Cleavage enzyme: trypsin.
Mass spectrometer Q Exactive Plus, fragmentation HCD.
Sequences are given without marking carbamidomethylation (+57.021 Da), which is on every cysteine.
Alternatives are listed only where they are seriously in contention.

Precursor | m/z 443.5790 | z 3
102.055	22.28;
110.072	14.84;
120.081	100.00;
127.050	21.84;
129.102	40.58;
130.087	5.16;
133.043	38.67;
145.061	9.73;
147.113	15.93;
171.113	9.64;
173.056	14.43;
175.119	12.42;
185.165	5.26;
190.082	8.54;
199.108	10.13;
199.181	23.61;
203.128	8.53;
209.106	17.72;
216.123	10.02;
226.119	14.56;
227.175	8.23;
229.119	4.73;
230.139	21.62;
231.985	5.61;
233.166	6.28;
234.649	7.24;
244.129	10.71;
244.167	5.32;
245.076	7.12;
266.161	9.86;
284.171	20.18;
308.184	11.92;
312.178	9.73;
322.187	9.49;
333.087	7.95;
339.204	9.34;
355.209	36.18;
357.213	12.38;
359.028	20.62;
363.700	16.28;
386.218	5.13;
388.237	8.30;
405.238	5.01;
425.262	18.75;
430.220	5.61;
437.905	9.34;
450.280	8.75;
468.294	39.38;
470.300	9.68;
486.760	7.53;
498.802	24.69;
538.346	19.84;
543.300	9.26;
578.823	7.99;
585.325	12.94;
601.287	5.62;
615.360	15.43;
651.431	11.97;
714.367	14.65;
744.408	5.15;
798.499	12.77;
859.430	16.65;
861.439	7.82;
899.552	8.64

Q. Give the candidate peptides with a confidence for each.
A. DKLIDEFLAHK (confidence 99%)

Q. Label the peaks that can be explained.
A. 102.055 imm(E) | 110.072 imm(H) | 120.081 imm(F) | 129.102 y1-H2O | 130.087 y1-NH3 | 147.113 y1 | 199.181 internal LI-CO | 226.119 b2-H2O | 227.175 internal LI | 229.119 internal ID | 234.649 y4++ | 244.129 b2 | 245.076 internal DE | 266.161 y2-H2O | 284.171 y2 | 308.184 y5++ | 322.187 internal LAH | 339.204 b3-H2O | 355.209 y3 | 357.213 b3 | 363.700 y6-H2O++ | 405.238 y10+++ | 430.220 y7++ | 437.905 precursor-NH3+++ | 450.280 y4-H2O | 468.294 y4 | 470.300 b4 | 486.760 y8++ | 543.300 y9++ | 585.325 b5 | 615.360 y5 | 714.367 b6 | 744.408 y6 | 859.430 y7 | 861.439 b7